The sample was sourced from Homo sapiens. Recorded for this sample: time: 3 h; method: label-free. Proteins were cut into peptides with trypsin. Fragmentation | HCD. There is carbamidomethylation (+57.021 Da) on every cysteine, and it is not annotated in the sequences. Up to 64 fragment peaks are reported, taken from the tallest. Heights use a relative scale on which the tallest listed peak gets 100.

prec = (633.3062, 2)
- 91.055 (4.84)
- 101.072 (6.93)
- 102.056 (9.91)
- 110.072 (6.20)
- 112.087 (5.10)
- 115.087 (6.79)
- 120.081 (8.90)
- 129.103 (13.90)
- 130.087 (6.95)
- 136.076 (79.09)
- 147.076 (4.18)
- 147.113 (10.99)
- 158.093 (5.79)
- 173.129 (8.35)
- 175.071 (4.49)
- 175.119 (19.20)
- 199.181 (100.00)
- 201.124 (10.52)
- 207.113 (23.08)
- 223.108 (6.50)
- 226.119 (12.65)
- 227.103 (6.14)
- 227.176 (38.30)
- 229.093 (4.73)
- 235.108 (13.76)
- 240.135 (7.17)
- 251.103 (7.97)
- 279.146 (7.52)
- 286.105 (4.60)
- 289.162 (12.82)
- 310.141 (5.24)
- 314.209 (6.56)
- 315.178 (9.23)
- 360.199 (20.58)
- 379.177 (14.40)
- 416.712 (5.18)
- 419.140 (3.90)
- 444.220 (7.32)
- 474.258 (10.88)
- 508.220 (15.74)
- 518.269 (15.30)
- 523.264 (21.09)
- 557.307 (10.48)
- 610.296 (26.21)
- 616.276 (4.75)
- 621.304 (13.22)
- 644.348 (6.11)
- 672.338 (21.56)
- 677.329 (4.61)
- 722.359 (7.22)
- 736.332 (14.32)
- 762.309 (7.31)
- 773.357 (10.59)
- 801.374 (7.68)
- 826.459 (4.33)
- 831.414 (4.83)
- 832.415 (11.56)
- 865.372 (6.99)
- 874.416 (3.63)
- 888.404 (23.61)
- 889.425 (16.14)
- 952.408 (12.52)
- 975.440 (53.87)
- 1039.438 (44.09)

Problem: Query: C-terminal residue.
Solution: Arginine [R].

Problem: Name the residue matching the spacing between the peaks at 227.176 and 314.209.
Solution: The step is 87.033; serine (S) has residue mass 87.032 and matches it.

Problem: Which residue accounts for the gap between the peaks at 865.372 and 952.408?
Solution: A gap of 87.036 fits serine (S), residue mass 87.032.

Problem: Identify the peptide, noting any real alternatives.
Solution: LLSSEDIEGM(ox)R (prob. 99%)

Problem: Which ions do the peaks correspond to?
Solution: E immonium (102.056), R-17 immonium (112.087), y1-17 (158.093), y1 (175.119), a2 (199.181), b2 (227.176), b3 (314.209), y3-64 (315.178), y3 (379.177), SSED internal (419.140), y4-64 (444.220), y4 (508.220), y5-64 (557.307), y5 (621.304), y6 (736.332), y7-64 (801.374), y7 (865.372), y8-64 (888.404), y8 (952.408), y9-64 (975.440), y9 (1039.438)

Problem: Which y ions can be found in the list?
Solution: y1, y3, y4, y5, y6, y7, y8 and y9.

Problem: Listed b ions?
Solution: b2 and b3.